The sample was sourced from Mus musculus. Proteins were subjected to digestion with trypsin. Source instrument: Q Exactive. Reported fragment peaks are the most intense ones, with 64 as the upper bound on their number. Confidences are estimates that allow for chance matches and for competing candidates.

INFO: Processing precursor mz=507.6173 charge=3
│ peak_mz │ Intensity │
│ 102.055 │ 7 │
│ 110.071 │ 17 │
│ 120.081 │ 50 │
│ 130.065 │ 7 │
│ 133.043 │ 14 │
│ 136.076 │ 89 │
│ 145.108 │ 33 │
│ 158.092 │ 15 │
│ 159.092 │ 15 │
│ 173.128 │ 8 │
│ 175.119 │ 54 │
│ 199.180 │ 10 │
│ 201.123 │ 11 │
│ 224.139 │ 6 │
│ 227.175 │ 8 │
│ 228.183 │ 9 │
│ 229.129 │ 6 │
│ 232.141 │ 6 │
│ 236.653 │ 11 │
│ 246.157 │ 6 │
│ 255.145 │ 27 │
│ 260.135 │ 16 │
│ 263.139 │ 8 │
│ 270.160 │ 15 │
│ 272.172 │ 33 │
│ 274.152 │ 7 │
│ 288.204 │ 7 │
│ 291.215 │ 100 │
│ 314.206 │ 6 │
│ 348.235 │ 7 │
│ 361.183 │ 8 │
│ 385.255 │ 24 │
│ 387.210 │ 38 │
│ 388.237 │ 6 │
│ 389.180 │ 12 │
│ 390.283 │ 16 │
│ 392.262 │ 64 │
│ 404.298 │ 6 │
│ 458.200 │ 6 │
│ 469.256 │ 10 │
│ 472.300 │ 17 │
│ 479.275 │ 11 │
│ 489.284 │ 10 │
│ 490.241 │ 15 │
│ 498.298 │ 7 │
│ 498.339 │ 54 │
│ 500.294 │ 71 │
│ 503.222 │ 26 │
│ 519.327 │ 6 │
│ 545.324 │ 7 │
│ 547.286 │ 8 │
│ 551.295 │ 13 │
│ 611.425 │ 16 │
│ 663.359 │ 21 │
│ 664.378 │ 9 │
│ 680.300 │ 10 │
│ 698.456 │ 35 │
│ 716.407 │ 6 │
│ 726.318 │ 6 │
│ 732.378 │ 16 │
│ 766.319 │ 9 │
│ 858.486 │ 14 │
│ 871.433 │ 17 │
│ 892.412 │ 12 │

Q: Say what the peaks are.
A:
mz,ion
136.076,imm(Y)
500.294,b3
498.339,y4
175.119,y1
387.210,b2
698.456,y6
272.172,y2
145.108,cleaved tag
255.145,y2-NH3
385.255,y3
663.359,b4
472.300,a3
611.425,y5
158.092,y1-NH3
133.043,imm(C(cam))
858.486,y7
892.412,b6-H2O
201.123,int(SL)
199.180,int(LI-CO)
227.175,int(LI)
173.128,int(SL-CO)
314.206,int(SLI)

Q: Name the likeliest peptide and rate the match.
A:
1. (+144.10)-QNIYC(+57.02)SLIIPR | 0.99